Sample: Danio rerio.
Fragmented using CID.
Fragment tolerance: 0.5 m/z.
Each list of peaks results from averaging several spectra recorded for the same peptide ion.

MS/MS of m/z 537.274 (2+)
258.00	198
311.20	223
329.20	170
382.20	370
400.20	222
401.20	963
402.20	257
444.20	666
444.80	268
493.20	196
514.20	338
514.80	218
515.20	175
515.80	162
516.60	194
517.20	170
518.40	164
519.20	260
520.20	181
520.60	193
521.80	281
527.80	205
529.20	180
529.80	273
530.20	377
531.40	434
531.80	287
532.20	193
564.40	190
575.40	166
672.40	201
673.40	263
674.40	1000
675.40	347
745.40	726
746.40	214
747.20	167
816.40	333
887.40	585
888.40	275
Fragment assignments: {"674.40": "y5+", "401.20": "y3+", "745.40": "y6+", "444.20": "y8++", "887.40": "y8+", "382.20": "b5-H2O+", "675.40": "y5+ iso1", "514.20": "y4+", "816.40": "y7+", "888.40": "y8+ iso1", "673.40": "b7+", "402.20": "y3+ iso1", "311.20": "b4-H2O+", "400.20": "b5+", "746.40": "y6+ iso1", "258.00": "b3+", "329.20": "b4+"}
Top hit: SVAAAC(cam)LPER - 0.99
Formula: C44H76N14O15S; Theoretical neutral mass: 1072.5335 Da